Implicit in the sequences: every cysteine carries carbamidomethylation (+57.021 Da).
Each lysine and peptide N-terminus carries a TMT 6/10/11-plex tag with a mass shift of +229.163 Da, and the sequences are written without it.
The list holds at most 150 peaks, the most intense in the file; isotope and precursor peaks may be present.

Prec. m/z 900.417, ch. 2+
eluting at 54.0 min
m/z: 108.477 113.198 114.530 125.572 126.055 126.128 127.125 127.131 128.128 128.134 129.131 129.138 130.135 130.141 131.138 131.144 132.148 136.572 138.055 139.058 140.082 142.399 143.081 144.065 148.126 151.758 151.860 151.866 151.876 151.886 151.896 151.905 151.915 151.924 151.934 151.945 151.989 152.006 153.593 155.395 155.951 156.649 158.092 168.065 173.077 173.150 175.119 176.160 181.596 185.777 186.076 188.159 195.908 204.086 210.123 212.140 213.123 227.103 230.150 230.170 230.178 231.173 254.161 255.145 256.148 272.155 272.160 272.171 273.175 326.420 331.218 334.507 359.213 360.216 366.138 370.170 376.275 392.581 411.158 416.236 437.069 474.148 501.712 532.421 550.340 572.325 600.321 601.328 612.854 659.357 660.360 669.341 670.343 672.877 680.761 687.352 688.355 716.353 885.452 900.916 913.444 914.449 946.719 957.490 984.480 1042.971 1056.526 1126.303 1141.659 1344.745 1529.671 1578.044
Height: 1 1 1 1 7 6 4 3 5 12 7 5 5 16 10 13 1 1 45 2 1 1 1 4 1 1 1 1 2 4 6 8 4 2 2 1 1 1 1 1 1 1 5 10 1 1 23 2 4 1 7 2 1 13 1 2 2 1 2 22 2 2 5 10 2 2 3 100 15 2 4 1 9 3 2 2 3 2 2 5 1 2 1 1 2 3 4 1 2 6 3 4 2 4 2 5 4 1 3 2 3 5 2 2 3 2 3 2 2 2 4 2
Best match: EGPSSPEAAGGEDDPR (confidence 0.99)
PTMs: only the fixed ones
Intensity explained: 61%
Cleavages seen: 8 of 15
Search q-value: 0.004
Annotation: reporter ion at 126.128, reporter ion at 127.125, reporter ion at 127.131, reporter ion at 128.128, reporter ion at 128.134, reporter ion at 129.131, reporter ion at 129.138, reporter ion at 130.135, reporter ion at 130.141, reporter ion at 131.138, reporter ion at 131.144, reporter ion isotope at 132.148, internal-AA at 143.081, y1-NH3 at 158.092, y1 at 175.119, internal-PE at 227.103, whole tag at 230.170, whole tag isotope at 231.173, y2-H2O at 254.161, y2-NH3 at 255.145, y2-NH3 isotope at 256.148, y2 at 272.171, y2 isotope at 273.175, a1 at 331.218, b1 at 359.213, b1 isotope at 360.216, y3-NH3 at 370.170, b2 at 416.236, a4 at 572.325, b4 at 600.321, b4 isotope at 601.328, a5 at 659.357, a5 isotope at 660.360, b5-H2O at 669.341, b5-H2O isotope at 670.343, b5 at 687.352, b5 isotope at 688.355, a7 at 885.452, b7 at 913.444, b8 at 984.480

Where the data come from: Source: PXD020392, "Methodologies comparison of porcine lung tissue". This sample is of Sus scrofa domesticus origin. Conditions of this sample: material: lung tissue; tmt mix: control and hydrogen sulfide inhalation lung samples; fraction: fraction 4. The digesting enzyme was trypsin. Mass spectrometer Orbitrap Fusion Lumos, fragmentation HCD.